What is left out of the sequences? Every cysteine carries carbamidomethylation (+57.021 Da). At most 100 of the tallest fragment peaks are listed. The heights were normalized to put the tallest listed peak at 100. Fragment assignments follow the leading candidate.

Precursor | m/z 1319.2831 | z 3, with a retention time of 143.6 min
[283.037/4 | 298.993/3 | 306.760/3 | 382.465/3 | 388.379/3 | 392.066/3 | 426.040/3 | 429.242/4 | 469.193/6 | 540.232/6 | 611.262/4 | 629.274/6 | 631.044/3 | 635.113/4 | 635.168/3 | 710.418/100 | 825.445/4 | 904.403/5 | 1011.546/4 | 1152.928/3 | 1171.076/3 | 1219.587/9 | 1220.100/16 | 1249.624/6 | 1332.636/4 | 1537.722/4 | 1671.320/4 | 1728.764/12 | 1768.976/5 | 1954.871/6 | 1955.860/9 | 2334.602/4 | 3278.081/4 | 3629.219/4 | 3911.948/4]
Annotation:
y6	710.418
y7 +D	825.445
y10 +FYN	1249.624
y19^2	1171.076
y20^2 +P	1219.587
y22^2 +PE	1332.636
b6	629.274
b8 +QF	904.403
b18	1954.871
b4-H2O	469.193
b5-H2O	540.232
b6-H2O	611.262
b18 13C	1955.860
Best candidate: EIEDAAQFATTDPEPPLEDLCNHIFYNDPPLEVR
How sure: 0.90
Close rivals: none close
Backbone bonds with an ion: 9 of 33
From protein: Pyruvate dehydrogenase E1 component subunit alpha (pdha1a, A0A671TQF2)
Protein positions: 358-391
Organism: Sparus aurata
Measured neutral mass: 3954.827 Da

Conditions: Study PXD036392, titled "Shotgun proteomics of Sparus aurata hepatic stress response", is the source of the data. The sample derives from Sparus aurata. The sample: material: liver; trial: net handling; time: 45 days. Digestion protease: trypsin. Spectrometer: Q Exactive.